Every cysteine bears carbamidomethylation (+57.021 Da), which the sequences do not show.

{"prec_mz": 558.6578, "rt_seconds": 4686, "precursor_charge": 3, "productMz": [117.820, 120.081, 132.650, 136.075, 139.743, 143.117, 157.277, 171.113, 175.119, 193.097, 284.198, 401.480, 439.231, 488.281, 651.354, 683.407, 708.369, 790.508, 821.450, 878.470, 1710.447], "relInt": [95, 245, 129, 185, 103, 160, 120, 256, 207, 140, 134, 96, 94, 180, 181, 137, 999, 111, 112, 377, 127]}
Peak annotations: 175.12 y1 +R, 488.28 y4 +EIA, 651.35 y5 +Y, 708.37 y6 +G, 821.45 y7 +I, 878.47 y8 +G, 171.11 b2 +VA, 284.20 b3 +L, 683.41 b8, 143.12 a2, 136.08 Imm-Y
Match: VALITGGALGIGYEIAR (firm, 99%)
Modified residues: none; Elemental formula: C76H128N20O22; Calculated monoisotopic mass: 1672.9512 Da; Precursor mass error: +0.2 ppm; Matched intensity: 70%; Cleavages seen: 9 of 16; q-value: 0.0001; Taxon: Aspergillus brasiliensis; Residues the ladder does not order: V1-A2, I4-A8, E14-A16

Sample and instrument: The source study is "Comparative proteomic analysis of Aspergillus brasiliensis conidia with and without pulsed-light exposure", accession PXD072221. The biological material was derived from Aspergillus brasiliensis CBS 101740. Experimental condition: strain: CBS 101740; material: conidia; treatment: untreated control; dose: 0 J/cm2. Enzymatic digestion was performed using trypsin. The mass spectrometer was Q Exactive HF.